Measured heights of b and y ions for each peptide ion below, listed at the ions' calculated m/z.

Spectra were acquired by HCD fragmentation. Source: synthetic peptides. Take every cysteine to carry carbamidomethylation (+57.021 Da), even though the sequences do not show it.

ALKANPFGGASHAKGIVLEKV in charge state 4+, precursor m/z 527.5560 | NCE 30
118.0863 / 2 y1+, 185.1284 / 4 b2+, 246.1812 / 11 y2+, 298.1818 / 8 b6++, 313.2234 / 1 b3+, 371.7159 / 1 b7++, 375.2238 / 4 y3+, 384.2605 / 1 b4+, 436.9260 / 2 y13+++, 455.9331 / 5 y14+++,
488.3079 / 5 y4+, 498.3035 / 52 b5+, 537.3069 / 10 y16+++, 547.3400 / 2 y10++, 578.3334 / 2 b18+++, 587.3763 / 3 y5+, 590.8561 / 3 y11++, 595.3562 / 14 b6+, 626.3746 / 3 y12++, 641.6985 / 6 y19+++,
654.8853 / 10 y13++, 679.3932 / 2 y20+++, 683.3961 / 100 y14++, 742.4246 / 1 b7+, 756.9303 / 7 y15++, 805.4567 / 2 y16++, 956.6139 / 1 y9+

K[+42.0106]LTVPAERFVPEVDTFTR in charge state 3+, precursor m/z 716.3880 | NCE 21
284.1969 / 30 b2+, 385.2445 / 11 b3+, 482.7404 / 20 y8++, 484.3130 / 11 b4+, 524.2827 / 3 y4+, 542.8111 / 11 b9++, 592.3453 / 25 b10++, 683.8593 / 2 y11++, 705.3930 / 1 b12++, 738.3781 / 2 y6+,
832.4255 / 87 y14++, 881.9598 / 17 y15++, 932.4836 / 100 y16++, 964.4734 / 32 y8+, 989.0256 / 7 y17++, 1084.6150 / 2 b9+, 1183.6833 / 8 b10+

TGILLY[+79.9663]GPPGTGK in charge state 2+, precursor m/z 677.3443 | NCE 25
147.1128 / 2 y1+, 159.0764 / 4 b2+, 204.1343 / 7 y2+, 272.1605 / 72 b3+, 305.1819 / 3 y3+, 362.2034 / 4 y4+, 385.2445 / 40 b4+, 459.2562 / 7 y5+, 485.2257 / 14 y9++, 498.3286 / 19 b5+,
541.7678 / 91 y10++, 556.3090 / 29 y6+, 598.3098 / 10 y11++, 613.3304 / 67 y7+, 626.8205 / 1 y12++, 741.3583 / 17 b6+, 798.3798 / 7 b7+, 856.3600 / 100 y8+, 895.4325 / 1 b8+, 969.4442 / 90 y9+,
992.4853 / 1 b9+, 1049.5067 / 1 b10+, 1082.5282 / 51 y10+, 1150.5544 / 2 b11+

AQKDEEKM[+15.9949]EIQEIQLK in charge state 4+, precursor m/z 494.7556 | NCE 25
147.1128 / 6 y1+, 200.1030 / 14 b2+, 251.1734 / 5 y4++, 260.1969 / 13 y2+, 328.1979 / 1 b3+, 351.1587 / 2 b6++, 369.1659 / 7 b9+++, 379.7240 / 8 y6++, 388.2554 / 21 y3+, 406.8605 / 8 b10+++,
443.2249 / 3 b4+, 449.5467 / 14 b11+++, 488.7238 / 3 b8++, 492.5609 / 6 b12+++, 501.3395 / 43 y4+, 553.2451 / 100 b9++, 572.2675 / 4 b5+, 592.9731 / 14 y14+++, 609.7872 / 62 b10++, 630.3821 / 97 y5+,
635.6593 / 3 y15+++, 638.3525 / 2 y10++, 673.8165 / 15 b11++, 701.3101 / 6 b6+, 738.3378 / 16 b12++, 758.4407 / 54 y6+, 794.8798 / 2 b13++, 829.4050 / 2 b7+, 858.9091 / 2 b14++

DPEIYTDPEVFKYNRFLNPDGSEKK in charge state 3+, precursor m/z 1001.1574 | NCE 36
147.1128 / 3 y1+, 213.0870 / 26 b2+, 275.2078 / 8 y2+, 342.1296 / 100 b3+, 404.2504 / 2 y3+, 455.2137 / 16 b4+, 491.2824 / 2 y4+, 548.3038 / 19 y5+, 618.2770 / 5 b5+, 719.3246 / 2 b6+,
760.3835 / 11 y7+, 834.3516 / 1 b7+, 848.4443 / 1 y14++, 874.4265 / 4 y8+, 921.9785 / 2 y15++, 971.5127 / 3 y16++, 1084.5604 / 31 y18++, 1134.5790 / 1 y10+, 1142.0739 / 3 y19++, 1192.5977 / 5 y20++,
1274.1294 / 8 y21++, 1330.6714 / 2 y22++

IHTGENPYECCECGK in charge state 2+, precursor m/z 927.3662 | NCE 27
204.1343 / 7 y2+, 251.1503 / 100 b2+, 352.1979 / 32 b3+, 364.1649 / 20 y3+, 538.2620 / 20 b5+, 652.3049 / 38 b6+, 802.2947 / 6 y13++, 813.2688 / 26 y6+, 870.8242 / 78 y14++, 942.3114 / 8 y7+,
1041.4636 / 6 b9+, 1202.4275 / 73 y9+, 1316.4705 / 30 y10+, 1502.5344 / 38 y12+, 1603.5822 / 100 y13+

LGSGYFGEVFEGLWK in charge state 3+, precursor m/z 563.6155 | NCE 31
147.1128 / 21 y1+, 333.1921 / 38 y2+, 390.2080 / 12 y6++, 439.7422 / 3 y7++, 446.2762 / 6 y3+, 478.2296 / 14 b5+, 503.2976 / 51 y4+, 625.2980 / 4 b6+, 632.3402 / 47 y5+, 682.3195 / 5 b7+,
779.4086 / 100 y6+, 811.3621 / 15 b8+, 878.4771 / 24 y7+, 910.4305 / 7 b9+, 1007.5197 / 3 y8+, 1064.5411 / 7 y9+

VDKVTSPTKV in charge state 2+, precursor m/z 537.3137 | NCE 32
118.0863 / 6 y1+, 215.1026 / 17 b2+, 246.1812 / 49 y2+, 343.1976 / 31 b3+, 347.2289 / 5 y3+, 430.2660 / 48 y8++, 442.2660 / 57 b4+, 444.2816 / 58 y4+, 478.7742 / 12 b9++, 487.7795 / 61 y9++,
531.3137 / 36 y5+, 543.3137 / 16 b5+, 630.3457 / 18 b6+, 632.3614 / 100 y6+, 727.3985 / 5 b7+, 731.4298 / 79 y7+, 828.4462 / 23 b8+, 859.5247 / 27 y8+, 956.5411 / 9 b9+, 974.5517 / 31 y9+

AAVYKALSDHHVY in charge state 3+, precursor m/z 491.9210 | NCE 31
143.0815 / 80 b2+, 182.0812 / 49 y1+, 242.1499 / 21 b3+, 278.1373 / 7 y4++, 281.1496 / 23 y2+, 335.6508 / 2 y5++, 379.1668 / 9 y6++, 405.2133 / 3 b4+, 418.2085 / 32 y3+, 435.7089 / 4 y7++,
471.2274 / 8 y8++, 528.7773 / 5 b10++, 533.3082 / 8 b5+, 535.2749 / 68 y9++, 555.2674 / 35 y4+, 597.3067 / 30 b11++, 604.3453 / 13 b6+, 616.8066 / 100 y10++, 646.8409 / 7 b12++, 666.3408 / 82 y11++,
670.2944 / 10 y5+, 701.8593 / 36 y12++, 717.4294 / 2 b7+, 757.3264 / 30 y6+, 870.4105 / 21 y7+, 919.4883 / 3 b9+, 941.4476 / 47 y8+, 1056.5472 / 11 b10+, 1069.5425 / 13 y9+, 1232.6058 / 2 y10+

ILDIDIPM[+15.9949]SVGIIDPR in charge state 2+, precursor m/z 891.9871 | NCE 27
175.1190 / 2 y1+, 227.1754 / 10 b2+, 272.1717 / 100 y2+, 342.2024 / 39 b3+, 387.1987 / 5 y3+, 455.2864 / 12 b4+, 500.2827 / 3 y4+, 550.7921 / 12 y10++, 570.3134 / 63 b5+, 607.3341 / 2 y11++,
613.3668 / 1 y5+, 670.3882 / 13 y6+, 683.3974 / 17 b6+, 769.4567 / 3 y7+, 856.4887 / 3 y8+, 1003.5241 / 2 y9+, 1100.5769 / 100 y10+, 1113.5861 / 2 b10+, 1170.6075 / 1 b11+, 1213.6609 / 7 y11+,
1283.6915 / 1 b12+, 1328.6879 / 13 y12+, 1441.7720 / 1 y13+, 1556.7988 / 3 y14+

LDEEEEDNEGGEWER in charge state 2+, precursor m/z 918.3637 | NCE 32
175.1190 / 33 y1+, 229.1183 / 61 b2+, 304.1616 / 24 y2+, 358.1609 / 30 b3+, 487.2035 / 16 b4+, 490.2408 / 39 y3+, 616.2460 / 9 b5+, 619.2834 / 11 y4+, 676.3049 / 25 y5+, 733.3264 / 100 y6+,
745.2886 / 4 b6+, 860.3156 / 4 b7+, 862.3690 / 36 y7+, 974.3585 / 2 b8+, 976.4119 / 58 y8+, 1091.4388 / 68 y9+, 1103.4011 / 4 b9+, 1220.4814 / 67 y10+, 1349.5240 / 54 y11+, 1478.5667 / 21 y12+,
1607.6093 / 7 y13+, 1722.6361 / 6 y14+

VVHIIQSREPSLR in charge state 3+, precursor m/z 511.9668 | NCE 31
175.1190 / 7 y1+, 199.1441 / 7 b2+, 336.2030 / 20 b3+, 449.2871 / 2 b4+, 472.2878 / 10 y4+, 486.7647 / 7 y8++, 543.3067 / 61 y9++, 599.8488 / 95 y10++, 601.3304 / 2 y5+, 668.3782 / 100 y11++,
717.9124 / 10 y12++

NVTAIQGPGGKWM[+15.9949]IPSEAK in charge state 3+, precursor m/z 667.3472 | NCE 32
147.1128 / 29 y1+, 214.1186 / 62 b2+, 218.1499 / 32 y2+, 315.1663 / 19 b3+, 347.1925 / 3 y3+, 386.2034 / 13 b4+, 434.2245 / 9 y4+, 499.2875 / 4 b5+, 531.2773 / 94 y5+, 581.7999 / 8 y10++,
610.3106 / 4 y11++, 644.3614 / 12 y6+, 658.8370 / 44 y12++, 678.8401 / 4 b13++, 687.3477 / 85 y13++, 751.3770 / 29 y14++, 791.3968 / 15 y7+, 807.9191 / 41 y15++, 843.4376 / 46 y16++, 893.9614 / 100 y17++,
895.4632 / 4 b10+, 977.4761 / 18 y8+, 1316.6667 / 5 y12+, 1373.6882 / 15 y13+